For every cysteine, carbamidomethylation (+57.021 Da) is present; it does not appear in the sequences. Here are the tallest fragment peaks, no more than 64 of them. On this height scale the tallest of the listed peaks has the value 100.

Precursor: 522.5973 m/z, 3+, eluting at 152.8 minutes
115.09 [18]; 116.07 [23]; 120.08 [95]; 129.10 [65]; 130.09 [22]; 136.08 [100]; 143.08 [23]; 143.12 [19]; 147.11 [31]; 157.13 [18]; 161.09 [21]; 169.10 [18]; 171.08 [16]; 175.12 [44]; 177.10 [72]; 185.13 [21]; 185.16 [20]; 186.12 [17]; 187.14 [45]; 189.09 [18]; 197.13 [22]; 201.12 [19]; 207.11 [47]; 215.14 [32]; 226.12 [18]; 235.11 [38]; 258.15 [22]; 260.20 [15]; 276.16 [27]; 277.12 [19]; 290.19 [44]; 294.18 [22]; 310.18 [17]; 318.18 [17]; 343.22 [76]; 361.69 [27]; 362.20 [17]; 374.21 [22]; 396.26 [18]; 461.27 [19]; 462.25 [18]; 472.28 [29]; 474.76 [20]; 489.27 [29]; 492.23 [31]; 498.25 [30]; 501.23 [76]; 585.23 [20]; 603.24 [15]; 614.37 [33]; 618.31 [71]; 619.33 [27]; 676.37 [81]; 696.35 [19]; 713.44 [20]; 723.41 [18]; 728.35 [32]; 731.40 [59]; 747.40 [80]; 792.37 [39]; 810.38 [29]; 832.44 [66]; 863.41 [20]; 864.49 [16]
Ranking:
- STETMALTLENVEK, probability 0.99
Molecular formula: C65H112N16O26S
Theoretical neutral mass: 1564.7654 Da
Explained intensity: 22%
Bonds covered: 7 of 13
Observed mass: 1564.770 Da
Order not shown by the fragments: S1-T2, E3-L7, N11-V12
Identified fragments: 129.10 (y1-H2O), 130.09 (y1-NH3), 147.11 (y1), 161.09 (a2), 171.08 (b2-H2O), 189.09 (b2), 258.15 (y2-H2O), 276.16 (y2), 489.27 (y4), 603.24 (b6-H2O), 618.31 (y5), 731.40 (y6), 832.44 (y7)

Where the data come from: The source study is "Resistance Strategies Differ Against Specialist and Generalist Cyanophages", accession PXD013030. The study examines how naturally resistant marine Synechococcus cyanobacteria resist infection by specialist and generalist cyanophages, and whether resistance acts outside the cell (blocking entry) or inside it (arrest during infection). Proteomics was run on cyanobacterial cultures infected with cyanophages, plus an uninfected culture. Sample conditions: organism: Synechococcus; treatment: cyanophage infection. The protease used was trypsin. The peptide ions were fragmented by HCD; the mass spectrometer was Q Exactive.